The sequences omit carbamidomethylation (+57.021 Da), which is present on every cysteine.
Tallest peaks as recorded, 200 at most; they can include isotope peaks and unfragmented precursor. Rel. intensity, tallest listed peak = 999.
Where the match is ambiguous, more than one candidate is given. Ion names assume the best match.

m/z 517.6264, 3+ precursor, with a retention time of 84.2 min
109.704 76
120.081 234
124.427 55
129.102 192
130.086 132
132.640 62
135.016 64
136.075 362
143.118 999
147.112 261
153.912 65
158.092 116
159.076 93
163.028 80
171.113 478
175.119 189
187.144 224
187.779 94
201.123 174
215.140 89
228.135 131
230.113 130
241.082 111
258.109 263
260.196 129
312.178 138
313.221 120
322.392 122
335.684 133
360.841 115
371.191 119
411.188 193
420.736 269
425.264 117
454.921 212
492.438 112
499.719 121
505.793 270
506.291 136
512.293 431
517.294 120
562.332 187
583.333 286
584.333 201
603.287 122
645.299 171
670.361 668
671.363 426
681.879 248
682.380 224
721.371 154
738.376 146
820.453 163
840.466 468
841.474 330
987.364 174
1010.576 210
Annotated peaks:
m/z 175.119: y1 +R
m/z 312.178: y2 +H
m/z 425.264: y3 +L
m/z 512.293: y4 +S
m/z 583.333: y5 +A
m/z 670.361: y6 +S
m/z 335.684: y6++
m/z 840.466: y8 +GL
m/z 420.736: y8++
m/z 1010.576: y10 +GL
m/z 505.793: y10++
m/z 562.332: y11++ +L
m/z 171.113: b2 +AV
m/z 158.092: y1-NH3
m/z 681.879: y13-H2O++
m/z 411.188: b4-NH3
m/z 143.118: a2
m/z 159.076: internal SA
m/z 201.123: internal LS
m/z 228.135: internal VQ
m/z 230.113: internal QE-CO
m/z 258.109: internal QE
m/z 371.191: internal QEL
m/z 506.291: y10++ isotope
m/z 584.333: y5 isotope
m/z 671.363: y6 isotope
m/z 682.380: y13-H2O++ isotope
m/z 841.474: y8 isotope
Leading candidate: AVQELGLGLSASLHR (99%)
Modified residues: none
Formula: C67H115N21O21
Theoretical neutral mass: 1549.8576 Da
Intensity explained: 65%
Backbone bonds with an ion: 10 of 14
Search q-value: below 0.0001
Stretches of unproven order: A1-V2, Q3-E4, G6-L7, G8-L9

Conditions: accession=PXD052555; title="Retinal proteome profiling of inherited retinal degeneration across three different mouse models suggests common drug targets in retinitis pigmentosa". The specimen is from Mus musculus. Sample details: material: retina; genotype: Pde6b rd10 homozygous; health: retinitis pigmentosa model; time: postnatal day 38; setting: dark rearing to postnatal day 28, then cyclic light rearing for 9 days; sex: female. Protease: trypsin. Fragmentation: HCD; instrument: Q Exactive.